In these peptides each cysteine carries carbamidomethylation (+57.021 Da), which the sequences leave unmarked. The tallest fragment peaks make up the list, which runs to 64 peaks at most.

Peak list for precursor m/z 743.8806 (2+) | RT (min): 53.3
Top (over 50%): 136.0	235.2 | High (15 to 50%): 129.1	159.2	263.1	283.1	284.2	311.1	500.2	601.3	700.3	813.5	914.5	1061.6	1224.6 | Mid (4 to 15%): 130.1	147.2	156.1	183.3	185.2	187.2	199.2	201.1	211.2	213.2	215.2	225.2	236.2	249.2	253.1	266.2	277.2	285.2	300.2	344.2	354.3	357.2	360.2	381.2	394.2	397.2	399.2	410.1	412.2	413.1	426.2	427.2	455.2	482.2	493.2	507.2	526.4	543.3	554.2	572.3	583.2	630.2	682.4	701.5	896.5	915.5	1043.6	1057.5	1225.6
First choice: YVYFTIVTTDHK
Reliability: 0.99
Lower-ranked matches: none
Molecular formula: C71H103N15O20
Explained intensity: 53%
From protein: Pleckstrin homology-like domain family A member 2 (PHLDA2, Q53GA4)
Residues: 67-78
Species: Homo sapiens
Peak labels: 129.1 = y1-H2O, 147.2 = y1, 235.2 = a2, 263.1 = b2, 266.2 = y2-H2O, 284.2 = y2, 381.2 = y3-H2O, 399.2 = y3, 426.2 = b3, 482.2 = y4-H2O, 500.2 = y4, 583.2 = y5-H2O, 601.3 = y5, 682.4 = y6-H2O, 700.3 = y6, 701.5 = y6 M+1, 813.5 = y7, 896.5 = y8-H2O, 914.5 = y8, 915.5 = y8 M+1, 1043.6 = y9-H2O, 1061.6 = y9, 1224.6 = y10, 1225.6 = y10 M+1

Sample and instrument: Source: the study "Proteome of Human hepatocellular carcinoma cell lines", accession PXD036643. The sample originates from Homo sapiens. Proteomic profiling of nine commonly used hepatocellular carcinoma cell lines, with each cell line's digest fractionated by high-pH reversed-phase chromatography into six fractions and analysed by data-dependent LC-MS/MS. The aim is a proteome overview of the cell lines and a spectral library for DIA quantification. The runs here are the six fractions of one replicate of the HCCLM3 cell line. Cells lysed in T-PER with sonication, FASP trypsin digestion, high-pH reversed-phase tip fractionation into six fractions; nanoLC C18 80-min gradient on Orbitrap Fusion Lumos, DDA with HCD and ion-trap MS2. Sample conditions: run type: fraction series; strain: HCCLM3; material: cultured cells; health: hepatocellular carcinoma; medium: DMEM with 10% fetal bovine serum; extract: whole-cell lysate tryptic peptides, high-pH reversed-phase fractionated; fraction: 6. Proteins were proteolysed with trypsin. Which fragmentation method? HCD. Expect fragment mass errors of up to 0.5 m/z.